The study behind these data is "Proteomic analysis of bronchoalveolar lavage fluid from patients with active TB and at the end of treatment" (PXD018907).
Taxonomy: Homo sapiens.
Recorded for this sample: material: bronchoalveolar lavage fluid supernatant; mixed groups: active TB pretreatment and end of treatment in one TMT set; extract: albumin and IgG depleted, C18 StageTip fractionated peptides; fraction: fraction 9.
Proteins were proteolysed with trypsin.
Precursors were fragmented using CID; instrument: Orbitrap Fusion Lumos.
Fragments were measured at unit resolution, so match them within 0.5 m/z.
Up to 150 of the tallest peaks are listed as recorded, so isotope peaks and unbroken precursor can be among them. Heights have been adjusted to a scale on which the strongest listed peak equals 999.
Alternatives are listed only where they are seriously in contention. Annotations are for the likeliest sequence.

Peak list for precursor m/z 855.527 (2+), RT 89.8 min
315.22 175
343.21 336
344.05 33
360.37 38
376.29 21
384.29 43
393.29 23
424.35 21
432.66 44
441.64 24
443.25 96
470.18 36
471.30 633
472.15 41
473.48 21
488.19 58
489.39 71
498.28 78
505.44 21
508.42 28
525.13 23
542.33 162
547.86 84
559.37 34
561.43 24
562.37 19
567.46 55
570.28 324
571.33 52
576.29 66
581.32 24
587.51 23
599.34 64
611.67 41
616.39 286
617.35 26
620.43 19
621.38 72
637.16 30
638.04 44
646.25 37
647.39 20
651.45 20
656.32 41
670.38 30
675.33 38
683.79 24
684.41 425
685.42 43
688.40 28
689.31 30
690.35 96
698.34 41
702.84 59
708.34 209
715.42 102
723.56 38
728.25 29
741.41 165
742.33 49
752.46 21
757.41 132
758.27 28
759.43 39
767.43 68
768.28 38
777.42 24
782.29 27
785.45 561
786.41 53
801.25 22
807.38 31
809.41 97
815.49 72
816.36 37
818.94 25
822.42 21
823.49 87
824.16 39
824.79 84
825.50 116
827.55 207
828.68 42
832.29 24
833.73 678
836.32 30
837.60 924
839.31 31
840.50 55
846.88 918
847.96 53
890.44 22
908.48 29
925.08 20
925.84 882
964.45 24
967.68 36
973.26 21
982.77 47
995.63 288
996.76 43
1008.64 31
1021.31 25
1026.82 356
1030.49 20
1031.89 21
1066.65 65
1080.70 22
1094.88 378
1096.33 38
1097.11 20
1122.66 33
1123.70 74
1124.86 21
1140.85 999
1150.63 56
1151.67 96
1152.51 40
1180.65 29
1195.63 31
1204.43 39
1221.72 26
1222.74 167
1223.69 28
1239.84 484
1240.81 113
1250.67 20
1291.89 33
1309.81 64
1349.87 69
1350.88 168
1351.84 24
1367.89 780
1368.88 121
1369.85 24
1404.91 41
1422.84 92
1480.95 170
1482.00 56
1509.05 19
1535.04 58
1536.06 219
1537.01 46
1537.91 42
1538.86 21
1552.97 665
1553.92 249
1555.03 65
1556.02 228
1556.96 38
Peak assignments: 559.37 is y5, 616.39 is y6 +G, 715.42 is y7 +V, 925.84 is y9 +PL, 1026.82 is y10 +T, 1140.85 is y11 +N, 1239.84 is y12 +V, 1367.89 is y13 +Q, 343.21 is b1 +[+229.1629]-L, 471.30 is b2 +Q, 570.28 is b3 +V, 684.41 is b4 +N, 785.45 is b5 +T, 995.63 is b7 +PL, 1094.88 is b8 +V, 1151.67 is b9 +G, 1222.74 is b10 +A, 1309.81 is b11 +S, 1422.84 is b12 +L, 1536.06 is b13 +L, 1008.64 is y10-18, 1349.87 is y13-18, 1350.88 is y13-17, 767.43 is b5-18, 1291.89 is b11-18, 1404.91 is b12-18, 315.22 is a1, 443.25 is a2, 757.41 is a5, 542.33 is a3 or y5-17, 846.88 is p-18^2, 472.15 is b2 isotope, 571.33 is b3 isotope, 617.35 is y6 isotope, 685.42 is b4 isotope, 768.28 is b5-18 isotope, 786.41 is b5 isotope, 996.76 is b7 isotope, 1152.51 is b9 isotope, 1223.69 is b10 isotope, 1240.81 is y12 isotope, 1351.84 is y13-17 isotope, 1368.88 is y13 isotope, 1537.01 is b13 isotope
Assignment: [+229.1629]-LQVNTPLVGASLLR
Certainty: confident
Modified residues: a TMT 6/10/11-plex tag on the N-terminus
Elemental formula: C74[13C]4H137N20[15N]O21
Explained intensity: 58%
Backbone bonds with an ion: 12 of 13
Precursor neutral mass: 1709.039 Da